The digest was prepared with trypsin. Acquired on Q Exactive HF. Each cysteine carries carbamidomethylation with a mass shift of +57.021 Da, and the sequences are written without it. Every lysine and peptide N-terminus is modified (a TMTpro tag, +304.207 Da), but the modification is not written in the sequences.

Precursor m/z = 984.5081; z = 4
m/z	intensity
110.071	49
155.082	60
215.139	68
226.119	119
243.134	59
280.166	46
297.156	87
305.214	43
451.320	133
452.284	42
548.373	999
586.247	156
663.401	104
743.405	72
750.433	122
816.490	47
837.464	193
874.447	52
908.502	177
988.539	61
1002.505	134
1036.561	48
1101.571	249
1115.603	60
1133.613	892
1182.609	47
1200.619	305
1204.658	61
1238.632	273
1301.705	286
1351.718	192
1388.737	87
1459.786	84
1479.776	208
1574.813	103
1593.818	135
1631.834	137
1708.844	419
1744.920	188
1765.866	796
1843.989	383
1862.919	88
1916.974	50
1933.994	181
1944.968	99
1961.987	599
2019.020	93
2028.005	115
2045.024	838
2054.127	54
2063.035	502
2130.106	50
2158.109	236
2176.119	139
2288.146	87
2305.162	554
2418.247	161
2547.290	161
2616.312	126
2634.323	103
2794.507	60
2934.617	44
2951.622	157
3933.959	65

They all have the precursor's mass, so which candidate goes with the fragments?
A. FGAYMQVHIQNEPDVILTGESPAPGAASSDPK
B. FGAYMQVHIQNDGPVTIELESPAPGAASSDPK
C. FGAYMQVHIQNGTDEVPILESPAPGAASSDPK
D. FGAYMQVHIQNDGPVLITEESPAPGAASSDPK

Best fit: B
b and y ions matched in the spectrum: 24 for A, 30 for B, 24 for C and 27 for D.

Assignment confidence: confident, 99%
Peak assignments: 548.373 y2, 1133.613 y9, 2045.024 b16-18, 1765.866 b13, 1961.987 b15, 2305.162 b18, 2063.035 b16, 1708.844 b12, 1200.619 b19-18^2+, 1301.705 y11, 1238.632 b8, 1101.571 b7, 2158.109 b17-18, 1479.776 b10, 837.464 y5, 1351.718 b9, 1933.994 a15, 908.502 y6, 2547.290 b20, 2418.247 b19, 2176.119 b17, 1593.818 b11, 1002.505 b6, 451.320 y1, 2616.312 b21-18, 750.433 y4, 226.119 internal-APG, 663.401 y3, 2634.323 b21, 1944.968 b15-17, 1862.919 b14, 297.156 internal-APGA, 1388.737 y12, 2288.146 b18-17, 743.405 b4, 215.139 internal-TI, 1204.658 y10, 1115.603 y9-18, 155.082 internal-GP, 243.134 internal-IE, 874.447 b5, 110.071 immonium H, 1036.561 y8, 305.214 whole tag, 452.284 b1